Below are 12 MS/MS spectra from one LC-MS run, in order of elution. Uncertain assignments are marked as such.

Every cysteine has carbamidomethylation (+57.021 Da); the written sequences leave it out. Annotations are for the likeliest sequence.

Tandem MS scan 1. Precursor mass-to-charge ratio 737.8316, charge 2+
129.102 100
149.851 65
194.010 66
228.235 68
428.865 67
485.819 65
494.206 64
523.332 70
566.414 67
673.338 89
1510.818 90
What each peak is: none
Top hit: not identified

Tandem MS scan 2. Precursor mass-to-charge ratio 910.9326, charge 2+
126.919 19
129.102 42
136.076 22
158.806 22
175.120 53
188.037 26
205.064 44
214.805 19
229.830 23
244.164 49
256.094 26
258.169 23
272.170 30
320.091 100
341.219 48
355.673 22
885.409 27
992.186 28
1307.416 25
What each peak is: 244.164 y2 +PK, 341.219 y3 +P, 205.064 b2 +GM[+15.9949], 320.091 b3 +D, 129.102 y1-H2O, 256.094 b3-CH4SO, 136.076 imm Y
Top hit: GM[+15.9949]DLPATSYVEHYPPK 80%

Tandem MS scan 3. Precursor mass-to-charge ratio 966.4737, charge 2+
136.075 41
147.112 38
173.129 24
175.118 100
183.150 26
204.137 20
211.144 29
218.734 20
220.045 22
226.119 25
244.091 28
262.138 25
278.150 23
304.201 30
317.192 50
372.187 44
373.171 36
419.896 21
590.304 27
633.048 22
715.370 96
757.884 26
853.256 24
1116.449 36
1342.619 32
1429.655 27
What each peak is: 147.112 y1 +K, 262.138 y2 +D, 590.304 y5 +SIQ, 1116.449 b8, 1342.619 b10 +IL, 1429.655 b11 +S, 372.187 y3-H2O, 373.171 y3-NH3
Top hit: EWEEREQEILSIQDK 90%
Monoisotopic mass: 1930.9272 Da | Mass error: +2.9 ppm | Order not fixed by the main ion series: E1-E8, I12-Q13

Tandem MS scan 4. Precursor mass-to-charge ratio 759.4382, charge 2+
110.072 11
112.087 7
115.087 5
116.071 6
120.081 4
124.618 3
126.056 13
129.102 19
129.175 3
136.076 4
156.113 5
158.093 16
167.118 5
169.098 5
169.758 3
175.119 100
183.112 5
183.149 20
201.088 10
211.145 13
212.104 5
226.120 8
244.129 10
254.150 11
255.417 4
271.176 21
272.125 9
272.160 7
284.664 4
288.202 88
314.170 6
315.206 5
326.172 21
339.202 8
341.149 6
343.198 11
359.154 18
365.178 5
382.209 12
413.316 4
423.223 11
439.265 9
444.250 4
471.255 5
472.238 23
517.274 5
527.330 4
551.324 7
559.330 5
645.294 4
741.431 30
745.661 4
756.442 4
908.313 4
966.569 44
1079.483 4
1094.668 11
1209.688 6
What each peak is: 175.119 y1 +R, 288.202 y2 +L, 201.088 b2 +EA, 272.125 b3 +A, 359.154 b4 +S, 472.238 b5 +L, 158.093 y1-NH3, 271.176 y2-NH3, 341.149 b4-H2O, 244.129 a3, 254.150 internal ASL-H2O, 272.160 internal ASL, 343.198 internal AASL, 112.087 imm R-NH3
Top hit: EAASLVLTM[+15.9949]GKLLR 25%; alternatively KELHSRHITQLR 5%
More than one sequence is compatible with the scan.

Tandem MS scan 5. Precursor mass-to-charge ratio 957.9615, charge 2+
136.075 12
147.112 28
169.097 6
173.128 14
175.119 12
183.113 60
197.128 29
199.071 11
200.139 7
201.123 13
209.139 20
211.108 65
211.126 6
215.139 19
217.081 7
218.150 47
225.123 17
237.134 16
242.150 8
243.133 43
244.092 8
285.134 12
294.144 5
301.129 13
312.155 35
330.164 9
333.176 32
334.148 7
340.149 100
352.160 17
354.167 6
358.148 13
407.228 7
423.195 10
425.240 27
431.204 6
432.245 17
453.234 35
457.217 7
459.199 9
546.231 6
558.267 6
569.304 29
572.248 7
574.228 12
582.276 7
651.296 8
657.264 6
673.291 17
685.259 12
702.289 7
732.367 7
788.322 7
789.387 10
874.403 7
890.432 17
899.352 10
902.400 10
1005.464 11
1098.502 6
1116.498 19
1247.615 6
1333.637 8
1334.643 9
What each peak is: none
Top hit: unknown

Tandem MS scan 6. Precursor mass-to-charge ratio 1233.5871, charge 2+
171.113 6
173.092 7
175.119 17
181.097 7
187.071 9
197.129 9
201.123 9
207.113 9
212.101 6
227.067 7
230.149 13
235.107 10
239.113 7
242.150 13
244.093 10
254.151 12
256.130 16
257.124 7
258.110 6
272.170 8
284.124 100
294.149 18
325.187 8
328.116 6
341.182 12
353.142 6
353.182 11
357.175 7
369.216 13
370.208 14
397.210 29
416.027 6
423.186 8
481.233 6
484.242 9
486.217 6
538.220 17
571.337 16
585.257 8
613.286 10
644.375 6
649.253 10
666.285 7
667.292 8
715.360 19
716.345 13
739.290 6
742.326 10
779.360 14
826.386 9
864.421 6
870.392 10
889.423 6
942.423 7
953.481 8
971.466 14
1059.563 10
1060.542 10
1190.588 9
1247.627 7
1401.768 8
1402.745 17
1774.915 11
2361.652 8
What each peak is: 294.149 y2 +M[+15.9949]K, 423.186 y3 +E, 538.220 y4 +D, 666.285 y5 +Q, 779.360 y6 +L, 369.216 b4, 230.149 y2-CH4SO, 649.253 y5-NH3, 715.360 y6-CH4SO, 889.423 y7-H2O, 1247.627 y10-CH4SO, 197.129 b2-H2O
Top hit: LTPGELSEEQAYIQQLQDEM[+15.9949]K 90%
Monoisotopic mass: 2465.1632 Da | Mass error: -1.4 ppm | Order not fixed by the main ion series: L1-G4, E5-Q15, M20-K21

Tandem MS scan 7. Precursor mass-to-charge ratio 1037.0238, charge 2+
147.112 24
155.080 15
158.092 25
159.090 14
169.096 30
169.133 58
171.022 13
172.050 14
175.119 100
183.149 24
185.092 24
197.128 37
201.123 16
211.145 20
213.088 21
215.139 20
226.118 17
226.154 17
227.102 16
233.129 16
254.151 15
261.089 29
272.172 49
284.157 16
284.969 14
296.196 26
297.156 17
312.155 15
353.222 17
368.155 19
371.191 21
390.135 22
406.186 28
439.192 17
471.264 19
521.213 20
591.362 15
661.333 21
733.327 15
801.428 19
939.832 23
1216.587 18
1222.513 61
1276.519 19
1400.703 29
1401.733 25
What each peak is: 175.119 y1 +R, 801.428 y7, 1216.587 y12, 1400.703 y14 +AL, 261.089 b2 +ME, 390.135 b3 +E, 158.092 y1-NH3, 371.191 internal LAEG
Top hit: MEELAVALAEGSAGLEAQQR 40%

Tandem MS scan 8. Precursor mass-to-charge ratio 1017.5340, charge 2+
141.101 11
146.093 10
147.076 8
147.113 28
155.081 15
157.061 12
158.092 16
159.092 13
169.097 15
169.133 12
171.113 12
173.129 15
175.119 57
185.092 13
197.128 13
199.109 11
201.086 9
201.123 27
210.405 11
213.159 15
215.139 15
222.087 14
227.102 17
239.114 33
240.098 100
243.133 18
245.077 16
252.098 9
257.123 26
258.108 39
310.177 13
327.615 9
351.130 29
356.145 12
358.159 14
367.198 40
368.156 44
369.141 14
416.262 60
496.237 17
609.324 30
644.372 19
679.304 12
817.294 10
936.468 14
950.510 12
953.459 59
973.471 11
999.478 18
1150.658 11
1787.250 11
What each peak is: 147.113 y1 +K, 310.177 y2 +Y, 367.198 y3 +G, 496.237 y4 +E, 609.324 y5 +I, 950.510 y8 +VLE, 258.108 b2 +EQ, 240.098 b2-H2O, 368.156 b3-H2O, 369.141 b3-NH3
Top hit: EQQQQELSLVLEIEGYK 98%
Monoisotopic mass: 2033.0317 Da | Mass error: +10.7 ppm | Order not fixed by the main ion series: E1-Q2, Q3-L9, V10-E12

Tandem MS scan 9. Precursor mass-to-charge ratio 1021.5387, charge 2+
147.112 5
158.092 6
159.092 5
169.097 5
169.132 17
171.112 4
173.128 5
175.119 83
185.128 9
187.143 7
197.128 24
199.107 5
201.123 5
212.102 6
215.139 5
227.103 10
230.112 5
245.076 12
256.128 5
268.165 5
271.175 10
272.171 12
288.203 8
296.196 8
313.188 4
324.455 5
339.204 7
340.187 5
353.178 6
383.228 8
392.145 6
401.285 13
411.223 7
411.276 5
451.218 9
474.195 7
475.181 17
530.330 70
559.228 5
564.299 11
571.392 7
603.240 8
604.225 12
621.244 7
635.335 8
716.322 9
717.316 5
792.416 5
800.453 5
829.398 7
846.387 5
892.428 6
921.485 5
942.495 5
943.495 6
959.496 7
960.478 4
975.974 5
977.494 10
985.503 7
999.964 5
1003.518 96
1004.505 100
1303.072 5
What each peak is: none
Top hit: no confident match

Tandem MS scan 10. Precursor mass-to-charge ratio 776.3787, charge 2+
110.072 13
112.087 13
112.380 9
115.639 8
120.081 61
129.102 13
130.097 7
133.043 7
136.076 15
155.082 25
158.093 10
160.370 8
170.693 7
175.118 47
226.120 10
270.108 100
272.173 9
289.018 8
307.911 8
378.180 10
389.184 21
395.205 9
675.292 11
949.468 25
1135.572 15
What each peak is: 175.118 y1 +R, 272.173 y2 +P, 155.082 b2 +GP, 270.108 b3 +D, 158.093 y1-NH3, 112.087 imm R-NH3
Top hit: GPDNWRDRDAPPR 40%

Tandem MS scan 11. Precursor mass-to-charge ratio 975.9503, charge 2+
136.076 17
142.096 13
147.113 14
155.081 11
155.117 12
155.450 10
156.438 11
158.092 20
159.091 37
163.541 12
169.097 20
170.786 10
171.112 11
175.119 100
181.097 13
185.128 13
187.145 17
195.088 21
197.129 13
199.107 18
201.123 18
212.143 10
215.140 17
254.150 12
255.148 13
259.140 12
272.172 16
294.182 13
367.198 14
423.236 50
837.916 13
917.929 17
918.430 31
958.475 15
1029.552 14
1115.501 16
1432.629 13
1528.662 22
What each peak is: none
Top hit: unknown

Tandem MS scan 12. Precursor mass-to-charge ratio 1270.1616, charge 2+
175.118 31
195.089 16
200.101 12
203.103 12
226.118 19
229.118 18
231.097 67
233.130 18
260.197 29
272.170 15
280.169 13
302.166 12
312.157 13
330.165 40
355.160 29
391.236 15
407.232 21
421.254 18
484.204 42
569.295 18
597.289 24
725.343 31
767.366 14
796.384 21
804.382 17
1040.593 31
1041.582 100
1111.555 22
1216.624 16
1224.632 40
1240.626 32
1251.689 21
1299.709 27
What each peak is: 260.197 y2 +LK, 407.232 y3 +M[+15.9949], 231.097 b2 +TE, 330.165 b3 +V, 804.382 b7, 1111.555 b10 +LHG, 1224.632 b11 +L, 1251.689 y11-CH4SO, 312.157 b3-H2O, 203.103 a2, 302.166 a3, 355.160 internal PQE, 421.254 internal LLHG, 484.204 internal PQEE, 597.289 internal PQEEL, 725.343 internal PQEELQ
Top hit: TEVETMLLHGLPQEELQALM[+15.9949]LK 85%; alternatively TEVETM[+15.9949]LLHGLPQEELQALMLK 5%
The peaks do not settle the modification site.
Monoisotopic mass: 2538.3073 Da | Mass error: +0.5 ppm | Order not fixed by the main ion series: T1-E2, E4-L7, L8-G10, P12-L19, L21-K22

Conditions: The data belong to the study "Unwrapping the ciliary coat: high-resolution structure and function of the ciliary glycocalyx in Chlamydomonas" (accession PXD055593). Biological source: Chlamydomonas reinhardtii. Isolated cilia lysed in Tris/SDS buffer with sonication, 60 µg protein digested with trypsin and desalted; nano-LC on a 50 cm C18 column, Q Exactive HF, in-source collision-induced dissociation MS/MS for N-glycopeptide identification. Conditions of this sample: strain: M32; genotype: wild type; material: isolated cilia. Enzyme: trypsin. MS instrument: Q Exactive HF | fragmentation: HCD.